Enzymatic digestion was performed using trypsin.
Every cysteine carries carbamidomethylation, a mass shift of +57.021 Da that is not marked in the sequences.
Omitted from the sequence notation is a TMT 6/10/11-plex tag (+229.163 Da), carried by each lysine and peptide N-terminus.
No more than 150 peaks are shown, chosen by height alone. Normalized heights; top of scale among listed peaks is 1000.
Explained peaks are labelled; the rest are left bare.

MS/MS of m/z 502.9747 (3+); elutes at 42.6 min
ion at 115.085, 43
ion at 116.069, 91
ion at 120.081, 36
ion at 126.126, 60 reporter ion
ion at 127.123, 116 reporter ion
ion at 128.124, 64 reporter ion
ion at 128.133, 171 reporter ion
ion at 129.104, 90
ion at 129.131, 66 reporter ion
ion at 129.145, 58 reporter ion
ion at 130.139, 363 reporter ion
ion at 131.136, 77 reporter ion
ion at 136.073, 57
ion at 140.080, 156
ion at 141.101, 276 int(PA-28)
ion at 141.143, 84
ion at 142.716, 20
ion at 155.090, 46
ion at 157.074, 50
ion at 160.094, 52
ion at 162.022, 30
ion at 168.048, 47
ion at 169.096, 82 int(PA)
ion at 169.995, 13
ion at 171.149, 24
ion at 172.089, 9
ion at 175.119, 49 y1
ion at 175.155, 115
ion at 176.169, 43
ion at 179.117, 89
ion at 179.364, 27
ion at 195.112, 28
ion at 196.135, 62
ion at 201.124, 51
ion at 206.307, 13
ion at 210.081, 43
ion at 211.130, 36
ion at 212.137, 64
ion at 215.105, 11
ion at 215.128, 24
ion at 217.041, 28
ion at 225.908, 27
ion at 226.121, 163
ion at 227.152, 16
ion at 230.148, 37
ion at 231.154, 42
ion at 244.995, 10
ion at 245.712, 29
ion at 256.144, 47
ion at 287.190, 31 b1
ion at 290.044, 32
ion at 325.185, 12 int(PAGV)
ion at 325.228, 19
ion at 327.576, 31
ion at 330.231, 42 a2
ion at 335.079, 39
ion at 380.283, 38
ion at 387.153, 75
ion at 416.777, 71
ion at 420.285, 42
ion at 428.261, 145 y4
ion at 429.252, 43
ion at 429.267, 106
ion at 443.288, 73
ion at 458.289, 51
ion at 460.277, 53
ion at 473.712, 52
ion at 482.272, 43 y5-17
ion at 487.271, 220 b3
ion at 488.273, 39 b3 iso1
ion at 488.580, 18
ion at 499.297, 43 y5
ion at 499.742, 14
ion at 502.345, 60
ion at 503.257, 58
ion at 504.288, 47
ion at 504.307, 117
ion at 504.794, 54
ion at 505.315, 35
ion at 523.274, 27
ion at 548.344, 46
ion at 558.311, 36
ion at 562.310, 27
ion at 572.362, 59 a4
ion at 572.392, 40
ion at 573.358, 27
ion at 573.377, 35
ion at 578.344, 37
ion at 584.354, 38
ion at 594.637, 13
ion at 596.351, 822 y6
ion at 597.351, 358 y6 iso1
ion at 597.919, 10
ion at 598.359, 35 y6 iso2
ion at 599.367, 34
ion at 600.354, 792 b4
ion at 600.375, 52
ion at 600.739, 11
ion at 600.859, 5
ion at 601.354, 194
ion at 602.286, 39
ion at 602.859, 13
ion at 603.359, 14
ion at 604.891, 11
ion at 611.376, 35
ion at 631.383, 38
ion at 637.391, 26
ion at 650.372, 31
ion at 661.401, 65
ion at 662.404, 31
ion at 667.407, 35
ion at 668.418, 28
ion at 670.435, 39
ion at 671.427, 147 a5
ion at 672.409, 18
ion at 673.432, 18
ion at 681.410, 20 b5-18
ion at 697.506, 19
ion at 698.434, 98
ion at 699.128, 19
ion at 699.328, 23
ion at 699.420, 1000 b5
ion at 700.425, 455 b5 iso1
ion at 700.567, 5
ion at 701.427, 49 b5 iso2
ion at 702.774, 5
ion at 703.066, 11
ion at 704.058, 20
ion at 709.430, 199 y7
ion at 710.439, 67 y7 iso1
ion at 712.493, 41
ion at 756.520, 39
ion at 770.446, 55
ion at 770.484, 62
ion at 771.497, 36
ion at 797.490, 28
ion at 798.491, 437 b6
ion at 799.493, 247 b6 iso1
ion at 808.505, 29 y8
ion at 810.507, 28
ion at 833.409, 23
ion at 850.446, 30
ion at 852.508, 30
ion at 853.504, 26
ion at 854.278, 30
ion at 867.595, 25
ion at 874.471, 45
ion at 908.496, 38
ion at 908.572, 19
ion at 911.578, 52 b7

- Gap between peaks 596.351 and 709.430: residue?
  Difference 113.079, in line with leucine or isoleucine (L/I) (residue mass 113.084).

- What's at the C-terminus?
  Arginine (R).

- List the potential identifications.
  GAELVVIPAGVPR [99%]